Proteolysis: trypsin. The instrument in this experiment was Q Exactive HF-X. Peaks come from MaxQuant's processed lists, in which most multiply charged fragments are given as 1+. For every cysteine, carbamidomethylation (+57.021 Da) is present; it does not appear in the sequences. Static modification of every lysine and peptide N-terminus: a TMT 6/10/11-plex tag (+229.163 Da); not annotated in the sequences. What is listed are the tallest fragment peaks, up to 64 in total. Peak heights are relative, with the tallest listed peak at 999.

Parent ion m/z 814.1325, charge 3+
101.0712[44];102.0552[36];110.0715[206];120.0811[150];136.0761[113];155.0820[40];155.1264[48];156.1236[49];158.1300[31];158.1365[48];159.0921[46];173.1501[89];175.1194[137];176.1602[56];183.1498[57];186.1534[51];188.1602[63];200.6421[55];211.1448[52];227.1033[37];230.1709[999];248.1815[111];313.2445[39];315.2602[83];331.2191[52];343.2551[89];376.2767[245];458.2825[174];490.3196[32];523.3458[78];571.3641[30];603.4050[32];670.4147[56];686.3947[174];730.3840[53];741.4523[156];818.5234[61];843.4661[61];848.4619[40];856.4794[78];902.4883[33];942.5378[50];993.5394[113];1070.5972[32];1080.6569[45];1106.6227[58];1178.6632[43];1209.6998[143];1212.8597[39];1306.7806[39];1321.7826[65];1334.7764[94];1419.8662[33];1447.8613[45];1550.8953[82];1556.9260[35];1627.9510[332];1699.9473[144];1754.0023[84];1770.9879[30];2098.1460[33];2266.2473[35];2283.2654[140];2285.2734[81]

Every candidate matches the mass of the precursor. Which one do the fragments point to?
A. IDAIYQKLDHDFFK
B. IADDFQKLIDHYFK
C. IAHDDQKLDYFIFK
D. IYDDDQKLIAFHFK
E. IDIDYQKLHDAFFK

E, IDIDYQKLHDAFFK. Matching the b and y ions to the spectrum gives 7 for A, 5 for B, 4 for C, 4 for D and 16 for E.

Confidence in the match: 99%
Fragment assignments:
* 101.0712 = imm. Q
* 110.0715 = imm. H
* 120.0811 = imm. F
* 136.0761 = imm. Y
* 230.1709 = whole tag
* 315.2602 = a1
* 343.2551 = b1
* 376.2767 = y1
* 458.2825 = b2
* 523.3458 = y2
* 571.3641 = b3
* 670.4147 = y3
* 686.3947 = b4
* 741.4523 = y4
* 856.4794 = y5
* 993.5394 = y6
* 1106.6227 = y7
* 1306.7806 = a7
* 1334.7764 = b7
* 1419.8662 = a8
* 1447.8613 = b8
* 1699.9473 = b10
* 1770.9879 = b11
* 2098.1460 = y13